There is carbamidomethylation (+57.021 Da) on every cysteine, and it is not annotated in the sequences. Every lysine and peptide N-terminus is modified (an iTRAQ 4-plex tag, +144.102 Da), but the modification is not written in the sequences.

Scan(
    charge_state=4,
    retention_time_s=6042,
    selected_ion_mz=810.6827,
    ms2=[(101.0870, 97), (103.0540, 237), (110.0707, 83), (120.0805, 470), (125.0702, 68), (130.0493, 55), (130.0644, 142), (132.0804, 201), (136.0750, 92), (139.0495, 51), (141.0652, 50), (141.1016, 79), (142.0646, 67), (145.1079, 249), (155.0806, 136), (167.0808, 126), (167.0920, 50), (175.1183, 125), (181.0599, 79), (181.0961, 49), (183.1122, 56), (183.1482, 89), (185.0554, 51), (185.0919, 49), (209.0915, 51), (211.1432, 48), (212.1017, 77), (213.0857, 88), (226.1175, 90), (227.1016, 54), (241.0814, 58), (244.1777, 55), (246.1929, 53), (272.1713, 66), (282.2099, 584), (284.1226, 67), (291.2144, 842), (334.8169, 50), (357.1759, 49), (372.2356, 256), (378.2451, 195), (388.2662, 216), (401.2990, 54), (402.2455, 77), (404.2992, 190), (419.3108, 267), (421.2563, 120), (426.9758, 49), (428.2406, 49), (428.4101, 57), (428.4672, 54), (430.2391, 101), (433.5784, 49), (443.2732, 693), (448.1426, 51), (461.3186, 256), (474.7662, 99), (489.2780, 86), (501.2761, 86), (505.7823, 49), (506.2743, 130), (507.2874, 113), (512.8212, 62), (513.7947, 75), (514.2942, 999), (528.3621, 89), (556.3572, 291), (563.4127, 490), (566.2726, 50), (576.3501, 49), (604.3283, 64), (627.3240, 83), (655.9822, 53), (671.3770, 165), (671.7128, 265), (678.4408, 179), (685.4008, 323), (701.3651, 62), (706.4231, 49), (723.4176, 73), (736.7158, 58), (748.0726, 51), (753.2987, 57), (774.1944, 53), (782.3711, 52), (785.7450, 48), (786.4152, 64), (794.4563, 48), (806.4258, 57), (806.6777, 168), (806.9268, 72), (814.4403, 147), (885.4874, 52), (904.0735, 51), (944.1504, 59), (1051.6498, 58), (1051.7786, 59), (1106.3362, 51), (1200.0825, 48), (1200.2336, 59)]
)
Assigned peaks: 291.2144 y1 +K, 563.4127 y2 +K, 282.2099 y2(2+), 678.4408 y3 +D, 421.2563 y4(2+) +Y, 514.2942 y5(2+) +W, 671.3770 y12(3+), 785.7450 y15(3+) +NND, 244.1777 b1 +V, 372.2356 b2 +Q, 443.2732 b3 +A, 556.3572 b4 +L, 685.4008 b5 +E, 814.4403 b6 +E, 885.4874 b7 +A, 505.7823 y5-17(2+), 627.3240 y7-17(2+), 528.3621 a4, 806.4258 prec-17(4+), 357.1759 int. LEN, 136.0750 Y immonium, 145.1079 intact tag, 671.7128 y12(3+) isotope, 806.6777 prec-17(4+) isotope, 806.9268 prec-17(4+) 2nd isotope
Best hit: VQALEEANNDLENKIQDWYDKK [0.99]
PTMs: only the fixed ones; Elemental formula: C132[13C]12H227N35[15N]4O45; Share of listed intensity explained: 49%; Bond coverage: 13 of 21; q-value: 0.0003; Protein: Keratin, type I cytoskeletal 9 (KRT9, P35527); Location: 171-192; Species: Homo sapiens; Observed mass: 3238.702 Da

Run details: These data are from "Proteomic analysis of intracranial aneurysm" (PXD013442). The analysed material came from Homo sapiens. The sample: material: brain vessel tissue; groups in itraq mix: control and three intracranial aneurysm subgroups (pooled). Protein digestion was performed with trypsin. The spectra come from LTQ Orbitrap, and fragmentation was by HCD.